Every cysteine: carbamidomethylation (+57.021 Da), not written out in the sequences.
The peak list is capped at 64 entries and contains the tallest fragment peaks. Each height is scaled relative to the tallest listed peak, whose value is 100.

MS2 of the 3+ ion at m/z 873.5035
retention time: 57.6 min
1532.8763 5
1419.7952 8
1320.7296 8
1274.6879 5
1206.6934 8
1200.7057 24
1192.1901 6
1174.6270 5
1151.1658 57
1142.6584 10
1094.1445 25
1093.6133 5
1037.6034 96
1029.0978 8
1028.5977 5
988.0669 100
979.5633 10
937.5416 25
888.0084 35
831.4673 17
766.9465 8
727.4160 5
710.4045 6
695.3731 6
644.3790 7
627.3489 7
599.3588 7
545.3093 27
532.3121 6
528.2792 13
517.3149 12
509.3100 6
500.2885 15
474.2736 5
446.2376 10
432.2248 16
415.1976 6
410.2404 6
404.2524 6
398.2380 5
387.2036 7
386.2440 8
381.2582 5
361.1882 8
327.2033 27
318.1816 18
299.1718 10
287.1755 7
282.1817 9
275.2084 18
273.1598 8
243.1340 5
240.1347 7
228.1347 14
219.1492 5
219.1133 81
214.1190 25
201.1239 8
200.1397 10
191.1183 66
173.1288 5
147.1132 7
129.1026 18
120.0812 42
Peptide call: AFVNLVTVLEIVNLRELYQEKK
Reliability: firm
Other contenders: none
Molecular formula: C121H200N30O34; Precursor mass error: +1.7 ppm; Share of listed intensity explained: 88%; Organism: Homo sapiens; Precursor neutral mass: 2617.489 Da; Order not fixed by the main ion series: A1-F2, L14-L17
Ions assigned:
y16++	988.07
y17++	1037.60
b2	219.11
a2	191.12
y19++	1151.17
Imm-F	120.08
y14++	888.01
b5	545.31
int. VNL	327.20
int. VN	214.12
y15++	937.54
y18++	1094.14
y20++	1200.71
y1-H2O	129.10
y2	275.21
b3	318.18
y13++	831.47
b4	432.22
int. NL	228.13
b5-NH3	528.28
a5	517.31
int. NL-CO	200.14
y19-NH3++	1142.66
y12++	766.95
int. VT	201.12
int. FVN	361.19
y3-H2O	386.24
y17-NH3++	1029.10
y9	1206.69
y10	1320.73
y11	1419.80
y1	147.11
b6-NH3	627.35
b6	644.38
y5	695.37
y4	532.31
y11++	710.40
y3	404.25
b4-NH3	415.20
y20-NH3++	1192.19
y17-H2O++	1028.60
int. VT-CO	173.13
int. FVNL	474.27
b7-H2O	727.42
int. LE	243.13
y12	1532.88

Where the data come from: The sample is from Homo sapiens. Cleaved with trypsin. The spectra were recorded with HCD fragmentation.